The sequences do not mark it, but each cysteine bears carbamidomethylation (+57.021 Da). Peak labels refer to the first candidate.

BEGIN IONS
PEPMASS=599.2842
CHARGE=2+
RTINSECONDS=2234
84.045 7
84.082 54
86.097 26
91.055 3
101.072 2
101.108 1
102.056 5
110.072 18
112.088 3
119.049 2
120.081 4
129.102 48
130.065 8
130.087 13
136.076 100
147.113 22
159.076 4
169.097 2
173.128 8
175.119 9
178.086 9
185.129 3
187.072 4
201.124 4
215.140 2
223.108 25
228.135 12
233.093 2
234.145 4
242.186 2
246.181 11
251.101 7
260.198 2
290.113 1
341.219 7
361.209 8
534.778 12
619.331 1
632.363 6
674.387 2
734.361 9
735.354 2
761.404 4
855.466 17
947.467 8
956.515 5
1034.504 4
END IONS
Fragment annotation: 147.113 y1; 246.181 y2; 361.209 y3; 632.363 y6; 761.404 y7; 947.467 y9; 1034.504 y10; 251.101 b2; 129.102 y1-18; 130.087 y1-17; 233.093 b2-18; 290.113 b3-18; 223.108 a2; 159.076 internal-GT; 187.072 internal-GE; 215.140 internal-TI; 84.045 imm(E-18); 84.082 imm(K-17); 86.097 imm(L/I); 101.108 imm(K); 102.056 imm(E); 136.076 imm(Y)
Top hit: YSGEEGTIDVK (confidence 0.99)
Modified residues: none | Monoisotopic mass: 1196.5561 Da | Share of listed intensity explained: 70% | Cleavages seen: 7 of 10 | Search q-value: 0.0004 | Residues whose order the peaks leave open: G3-E4, G6-I8

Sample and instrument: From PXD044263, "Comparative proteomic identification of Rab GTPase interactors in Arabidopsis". Sample origin: Arabidopsis thaliana. Conditions of this sample: strain: Col-0; material: roots; treatment: naphthyl acetic acid; dose: 5 µM; time: 3 days after treatment (17 days growth); medium: 0.3x Murashige and Skoog, 1% sucrose, liquid; extract: anti-GFP co-immunoprecipitation of crosslinked microsomes. The peptides come from proteins digested with trypsin. The measurements were made on Q Exactive.